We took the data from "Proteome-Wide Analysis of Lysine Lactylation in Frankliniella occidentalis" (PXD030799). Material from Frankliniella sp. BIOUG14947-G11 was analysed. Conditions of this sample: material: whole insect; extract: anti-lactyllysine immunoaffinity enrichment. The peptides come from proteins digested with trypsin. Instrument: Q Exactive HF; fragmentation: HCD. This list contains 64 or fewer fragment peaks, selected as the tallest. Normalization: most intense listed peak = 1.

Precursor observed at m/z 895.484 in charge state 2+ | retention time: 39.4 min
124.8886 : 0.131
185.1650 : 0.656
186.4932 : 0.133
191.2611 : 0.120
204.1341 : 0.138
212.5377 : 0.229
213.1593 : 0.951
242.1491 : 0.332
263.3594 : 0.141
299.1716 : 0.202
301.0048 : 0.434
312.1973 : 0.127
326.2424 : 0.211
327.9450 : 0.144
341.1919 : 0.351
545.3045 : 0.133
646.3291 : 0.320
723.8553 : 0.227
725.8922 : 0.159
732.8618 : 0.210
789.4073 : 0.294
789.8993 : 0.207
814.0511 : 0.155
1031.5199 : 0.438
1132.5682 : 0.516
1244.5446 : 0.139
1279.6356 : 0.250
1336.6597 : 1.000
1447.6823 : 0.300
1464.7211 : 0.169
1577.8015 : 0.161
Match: VIIQGFTGK(lac)QGTFHGK
Estimated confidence: fairly high, 85%
Close rivals: none found
Explained intensity: 75%
Bonds covered: 9 of 15
Protein: Succinate--CoA ligase [ADP/GDP-forming] subunit alpha, mitochondrial (LOC113205291, A0A6J1SBL9)
Position in protein: 39-54
Observed mass: 1788.953 Da
Explained peaks: [(185.1650, "a2"), (204.1341, "y2"), (213.1593, "b2"), (242.1491, "internal IQ"), (299.1716, "internal IQG"), (326.2424, "b3"), (341.1919, "y3"), (646.3291, "y6"), (723.8553, "y13-H2O++"), (732.8618, "y13++"), (789.4073, "y14++"), (1031.5199, "y9"), (1132.5682, "y10"), (1279.6356, "y11"), (1336.6597, "y12"), (1447.6823, "y13-NH3"), (1464.7211, "y13"), (1577.8015, "y14")]